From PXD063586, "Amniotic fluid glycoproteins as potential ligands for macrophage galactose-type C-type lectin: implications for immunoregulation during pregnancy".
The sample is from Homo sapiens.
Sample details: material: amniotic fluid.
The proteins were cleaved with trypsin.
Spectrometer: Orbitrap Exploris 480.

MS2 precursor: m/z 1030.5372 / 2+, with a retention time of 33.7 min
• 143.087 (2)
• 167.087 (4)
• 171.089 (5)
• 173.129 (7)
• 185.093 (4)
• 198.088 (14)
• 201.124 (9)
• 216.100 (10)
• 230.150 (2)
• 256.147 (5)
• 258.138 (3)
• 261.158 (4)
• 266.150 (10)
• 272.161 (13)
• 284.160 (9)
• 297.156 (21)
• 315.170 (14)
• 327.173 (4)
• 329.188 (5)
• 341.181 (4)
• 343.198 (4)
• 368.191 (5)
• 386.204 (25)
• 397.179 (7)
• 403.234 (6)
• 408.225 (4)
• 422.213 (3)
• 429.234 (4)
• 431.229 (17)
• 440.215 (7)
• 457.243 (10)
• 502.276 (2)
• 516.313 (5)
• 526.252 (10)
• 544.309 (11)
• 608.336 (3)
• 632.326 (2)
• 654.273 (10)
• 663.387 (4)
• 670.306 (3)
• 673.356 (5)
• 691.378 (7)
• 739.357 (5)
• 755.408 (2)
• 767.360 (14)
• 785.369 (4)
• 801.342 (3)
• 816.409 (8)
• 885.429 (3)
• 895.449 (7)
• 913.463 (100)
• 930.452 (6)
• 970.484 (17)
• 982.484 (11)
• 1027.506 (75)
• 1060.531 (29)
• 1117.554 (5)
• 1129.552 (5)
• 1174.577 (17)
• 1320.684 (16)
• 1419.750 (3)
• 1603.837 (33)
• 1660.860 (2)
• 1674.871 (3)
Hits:
  (cam)-GTVAAPSVFIFPPSDEQLK: medium, 70%
Precursor neutral mass: 2059.060 Da
Ions assigned:
913.463 y8
1603.837 y14
1060.531 y9
386.204 b4
297.156 b3-18
431.229 internal PSVF
1320.684 y11
315.170 b3
198.088 b2-18
272.161 internal TVA
457.243 b5
266.150 internal PSV-18
654.273 internal PPSDEQ
216.100 b2
284.160 internal PSV
201.124 internal TV
816.409 y7
691.378 internal PSVFIF
895.449 y8-18
173.129 internal TV-28
368.191 b4-18
343.198 internal TVAA
261.158 internal FI
185.093 internal PS
408.225 internal FIF
1674.871 y15
1419.750 y12
670.306 internal PSDEQL
632.326 y5